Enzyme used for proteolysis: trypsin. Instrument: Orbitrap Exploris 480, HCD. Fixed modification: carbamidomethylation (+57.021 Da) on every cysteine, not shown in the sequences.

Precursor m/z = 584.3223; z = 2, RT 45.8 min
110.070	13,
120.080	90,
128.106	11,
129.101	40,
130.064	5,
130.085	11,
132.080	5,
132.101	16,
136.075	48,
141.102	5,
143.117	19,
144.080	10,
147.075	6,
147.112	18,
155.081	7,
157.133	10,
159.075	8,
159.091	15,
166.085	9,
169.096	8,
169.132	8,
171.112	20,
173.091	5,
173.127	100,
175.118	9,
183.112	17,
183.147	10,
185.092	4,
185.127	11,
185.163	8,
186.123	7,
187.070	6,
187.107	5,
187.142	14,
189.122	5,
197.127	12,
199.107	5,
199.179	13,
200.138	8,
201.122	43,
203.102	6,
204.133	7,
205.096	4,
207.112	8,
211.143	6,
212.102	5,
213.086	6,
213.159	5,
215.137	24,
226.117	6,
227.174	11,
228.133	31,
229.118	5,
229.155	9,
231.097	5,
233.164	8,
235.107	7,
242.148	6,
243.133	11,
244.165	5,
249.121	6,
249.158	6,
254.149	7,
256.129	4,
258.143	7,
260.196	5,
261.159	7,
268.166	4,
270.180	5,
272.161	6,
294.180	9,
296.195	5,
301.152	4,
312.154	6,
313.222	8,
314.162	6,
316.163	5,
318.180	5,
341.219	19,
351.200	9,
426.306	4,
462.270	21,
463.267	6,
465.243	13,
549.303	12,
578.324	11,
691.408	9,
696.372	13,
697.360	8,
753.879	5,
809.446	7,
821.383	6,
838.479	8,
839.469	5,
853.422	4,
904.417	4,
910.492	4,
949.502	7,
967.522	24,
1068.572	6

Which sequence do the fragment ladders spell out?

The neutral mass calculated from the precursor m/z 584.3223 and charge 2+ is 1166.630 Da.

y ions in order from the C-terminus, measured from water plus a proton (19.018):
y1 147.112: +128.094 = K
y2 204.133: +57.021 = G
y3 351.200: +147.067 = F
y4 465.243: +114.043 = N
y5 578.324: +113.081 = L/I
y6 691.408: +113.084 = L/I
y7 838.479: +147.071 = F
y8 967.522: +129.043 = E
y9 1068.572: +101.050 = T
The gap from the last y ion to the whole peptide (MH+) is 99.07, which corresponds to V

Peptide matched to the spectrum: VTEFLINFGK, computed mass 1166.634 Da. Caveat: nothing in these steps tells L from I.

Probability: 99%
Peak labels: F immonium 120.080, y1-H2O 129.101, y1-NH3 130.085, y1 147.112, a2 173.127, b2-H2O 183.112, y2-H2O 186.123, y2-NH3 187.107, b2 201.122, y2 204.133, b3-H2O 312.154, internal-LIN 341.219, y3 351.200, y4 465.243, y5 578.324, y6 691.408, y7 838.479, y8-H2O 949.502, y8 967.522, y9 1068.572